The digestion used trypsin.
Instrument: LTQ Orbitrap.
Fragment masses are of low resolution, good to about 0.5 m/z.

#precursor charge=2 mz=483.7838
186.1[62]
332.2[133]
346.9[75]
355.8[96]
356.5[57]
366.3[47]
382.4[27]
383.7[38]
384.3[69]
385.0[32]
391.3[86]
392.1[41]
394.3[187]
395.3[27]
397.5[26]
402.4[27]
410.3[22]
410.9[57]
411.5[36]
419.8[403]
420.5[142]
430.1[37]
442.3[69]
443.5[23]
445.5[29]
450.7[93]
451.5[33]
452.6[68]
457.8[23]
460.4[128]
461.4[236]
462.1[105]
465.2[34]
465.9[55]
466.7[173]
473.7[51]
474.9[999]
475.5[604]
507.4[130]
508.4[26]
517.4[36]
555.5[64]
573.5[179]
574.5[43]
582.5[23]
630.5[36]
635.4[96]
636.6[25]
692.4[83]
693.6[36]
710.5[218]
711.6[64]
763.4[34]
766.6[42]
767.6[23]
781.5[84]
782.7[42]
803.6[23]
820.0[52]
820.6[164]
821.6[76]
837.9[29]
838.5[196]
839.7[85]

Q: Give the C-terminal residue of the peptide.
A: K = lysine.

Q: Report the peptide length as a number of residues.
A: A total of 10 residues.

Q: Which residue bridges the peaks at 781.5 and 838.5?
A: The residue matching the gap of 57.0 is glycine (G), residue mass 57.0.

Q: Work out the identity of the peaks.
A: 332.2 = y4, 460.4 = y5 +K, 573.5 = y6 +L, 710.5 = y7 +H, 355.8 = y7++, 781.5 = y8 +A, 391.3 = y8++, 838.5 = y9 +G, 419.8 = y9++, 186.1 = b2 +(+57.02)-AG, 394.3 = b4 +AH, 507.4 = b5 +L, 635.4 = b6 +K, 692.4 = b7 +G, 820.6 = b9 +GA, 442.3 = y5-H2O, 555.5 = y6-H2O, 803.6 = b9-NH3, 474.9 = parent-H2O++, 395.3 = b4 M+1, 443.5 = y5-H2O M+1, 508.4 = b5 M+1, 574.5 = y6 M+1, 636.6 = b6 M+1, 693.6 = b7 M+1, 711.6 = y7 M+1, 839.7 = y9 M+1

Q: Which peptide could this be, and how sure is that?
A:
  (+57.02)-AGAHLKGGAK, probability 0.90

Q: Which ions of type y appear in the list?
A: y4, y5, y6, y7, y8 and y9.

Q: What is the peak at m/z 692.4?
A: m/z 692.4 is assigned as b7, that is, the first 7 residues (AGAHLKG), charge 1+.

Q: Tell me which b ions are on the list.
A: b2, b4, b5, b6, b7 and b9.